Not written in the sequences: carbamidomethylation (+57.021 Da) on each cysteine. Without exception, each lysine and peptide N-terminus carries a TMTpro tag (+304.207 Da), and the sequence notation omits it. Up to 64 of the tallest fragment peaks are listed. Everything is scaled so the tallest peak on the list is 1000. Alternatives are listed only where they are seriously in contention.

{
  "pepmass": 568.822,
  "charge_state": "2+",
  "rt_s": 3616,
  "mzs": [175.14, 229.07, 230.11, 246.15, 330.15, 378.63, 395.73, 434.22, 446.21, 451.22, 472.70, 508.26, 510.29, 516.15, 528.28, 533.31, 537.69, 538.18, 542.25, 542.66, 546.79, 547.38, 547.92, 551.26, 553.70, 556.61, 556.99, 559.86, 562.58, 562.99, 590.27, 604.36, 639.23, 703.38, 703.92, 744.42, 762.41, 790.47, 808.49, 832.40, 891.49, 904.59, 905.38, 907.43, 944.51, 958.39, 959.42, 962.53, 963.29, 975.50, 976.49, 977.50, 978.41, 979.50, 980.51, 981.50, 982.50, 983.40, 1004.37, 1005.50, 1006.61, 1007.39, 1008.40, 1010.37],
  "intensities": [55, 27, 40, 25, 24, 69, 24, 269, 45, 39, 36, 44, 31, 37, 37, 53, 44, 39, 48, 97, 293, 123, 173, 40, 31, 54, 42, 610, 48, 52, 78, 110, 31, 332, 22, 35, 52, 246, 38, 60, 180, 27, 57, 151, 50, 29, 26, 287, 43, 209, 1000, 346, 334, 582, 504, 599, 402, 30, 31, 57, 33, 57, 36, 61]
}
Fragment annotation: 175.14 -> y1 | 229.07 -> y2-NH3 | 246.15 -> y2 | 330.15 -> y3-NH3 | 434.22 -> b1 | 533.31 -> y4 | 547.38 -> b2 | 559.86 -> precursor-H2O++ | 590.27 -> y5 | 604.36 -> b3 | 703.38 -> y6 | 762.41 -> a4 | 790.47 -> b4 | 891.49 -> b5 | 944.51 -> b6-H2O | 962.53 -> b6
Assignment: ELGWTAR [99%]
Chemical formula: C45[13C]7H82N12[15N]2O14; Intensity explained: 29%; Cleavages seen: 6 of 6; Precursor neutral mass: 1135.629 Da

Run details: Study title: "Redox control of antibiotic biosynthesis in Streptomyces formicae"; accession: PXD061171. The sample originates from Streptomyces formicae. Experimental condition: material: whole-cell biomass; medium: SFM agar; time: 5 days growth. For digestion, trypsin was used. MS2 spectra: CID, acquired on Orbitrap Eclipse. Fragments were measured at unit resolution, so match them within 0.5 m/z.